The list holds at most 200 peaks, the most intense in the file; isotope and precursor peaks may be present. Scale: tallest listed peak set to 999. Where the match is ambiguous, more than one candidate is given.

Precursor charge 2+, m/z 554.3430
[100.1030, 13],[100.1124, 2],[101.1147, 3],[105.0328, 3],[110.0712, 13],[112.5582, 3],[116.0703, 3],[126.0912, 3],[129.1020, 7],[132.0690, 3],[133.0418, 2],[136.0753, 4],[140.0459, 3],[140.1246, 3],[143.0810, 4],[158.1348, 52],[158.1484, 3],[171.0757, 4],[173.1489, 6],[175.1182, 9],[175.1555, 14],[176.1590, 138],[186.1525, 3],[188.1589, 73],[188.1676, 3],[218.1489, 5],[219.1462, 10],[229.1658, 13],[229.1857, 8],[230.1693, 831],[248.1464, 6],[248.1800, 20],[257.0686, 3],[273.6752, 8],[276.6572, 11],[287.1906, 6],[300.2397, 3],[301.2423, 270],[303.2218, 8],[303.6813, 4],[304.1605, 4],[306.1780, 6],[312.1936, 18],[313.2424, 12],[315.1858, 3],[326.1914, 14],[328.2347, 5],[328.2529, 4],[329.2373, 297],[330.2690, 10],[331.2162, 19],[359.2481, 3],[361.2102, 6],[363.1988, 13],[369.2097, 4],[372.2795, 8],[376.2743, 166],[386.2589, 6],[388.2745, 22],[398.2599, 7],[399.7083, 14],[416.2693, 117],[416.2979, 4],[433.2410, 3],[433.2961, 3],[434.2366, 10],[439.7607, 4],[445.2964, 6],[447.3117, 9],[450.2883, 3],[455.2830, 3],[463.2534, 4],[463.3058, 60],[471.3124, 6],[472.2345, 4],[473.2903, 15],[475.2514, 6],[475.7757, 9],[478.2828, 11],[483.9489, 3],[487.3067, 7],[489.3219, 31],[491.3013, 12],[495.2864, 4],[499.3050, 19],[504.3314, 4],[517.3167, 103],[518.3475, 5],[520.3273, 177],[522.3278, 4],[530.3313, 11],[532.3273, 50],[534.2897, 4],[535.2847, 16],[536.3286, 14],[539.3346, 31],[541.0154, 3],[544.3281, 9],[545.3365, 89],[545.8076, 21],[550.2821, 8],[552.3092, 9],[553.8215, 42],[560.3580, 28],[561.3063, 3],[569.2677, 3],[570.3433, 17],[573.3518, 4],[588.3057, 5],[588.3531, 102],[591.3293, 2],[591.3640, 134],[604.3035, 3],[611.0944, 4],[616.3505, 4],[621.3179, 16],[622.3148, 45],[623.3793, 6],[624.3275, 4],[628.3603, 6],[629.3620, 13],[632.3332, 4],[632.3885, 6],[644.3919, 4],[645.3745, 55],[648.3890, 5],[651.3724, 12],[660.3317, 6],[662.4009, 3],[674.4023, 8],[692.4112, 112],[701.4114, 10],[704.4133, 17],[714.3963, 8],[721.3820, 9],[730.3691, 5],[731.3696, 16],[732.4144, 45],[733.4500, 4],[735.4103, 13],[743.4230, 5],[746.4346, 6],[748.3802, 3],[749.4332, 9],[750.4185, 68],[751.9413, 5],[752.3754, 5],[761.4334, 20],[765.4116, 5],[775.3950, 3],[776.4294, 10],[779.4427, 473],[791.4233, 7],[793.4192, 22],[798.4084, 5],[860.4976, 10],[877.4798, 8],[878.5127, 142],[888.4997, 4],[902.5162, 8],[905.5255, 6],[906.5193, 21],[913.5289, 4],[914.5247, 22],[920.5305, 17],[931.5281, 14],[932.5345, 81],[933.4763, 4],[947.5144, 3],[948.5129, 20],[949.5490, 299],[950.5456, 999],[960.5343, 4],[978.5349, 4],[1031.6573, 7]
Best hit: [TMT6plex]-VSTAGSK[TMT6plex] [0.99]
Mods: a TMT 6/10/11-plex tag on the N-terminus and a TMT 6/10/11-plex tag on K7
Formula: C42[13C]8H88N10[15N]2O15
Monoisotopic mass: 1106.6701 Da
Share of listed intensity explained: 51%
Bond coverage: 6 of 6
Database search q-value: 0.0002
Ions assigned:
m/z 230.1693: intact tag
m/z 301.2423: a1
m/z 329.2373: b1
m/z 359.2481: y1-17
m/z 376.2743: y1
m/z 388.2745: a2
m/z 398.2599: b2-18
m/z 416.2693: b2
m/z 445.2964: y2-18
m/z 463.3058: y2
m/z 489.3219: a3
m/z 499.3050: b3-18
m/z 517.3167: b3
m/z 520.3273: y3
m/z 545.3365: p-18^2+
m/z 560.3580: a4
m/z 570.3433: b4-18
m/z 573.3518: y4-18
m/z 588.3531: b4
m/z 591.3640: y4
m/z 645.3745: b5
m/z 674.4023: y5-18
m/z 692.4112: y5
m/z 714.3963: b6-18
m/z 761.4334: y6-18
m/z 779.4427: y6

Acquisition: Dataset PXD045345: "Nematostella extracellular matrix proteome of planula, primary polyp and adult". Sample origin: Nematostella vectensis. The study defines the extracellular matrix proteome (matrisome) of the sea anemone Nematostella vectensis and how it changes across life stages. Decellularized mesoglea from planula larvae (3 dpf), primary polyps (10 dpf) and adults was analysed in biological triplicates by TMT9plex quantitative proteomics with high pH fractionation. The sample: material: decellularized mesoglea (extracellular matrix). Proteolytic enzyme: trypsin. The mass spectrometer was Q Exactive.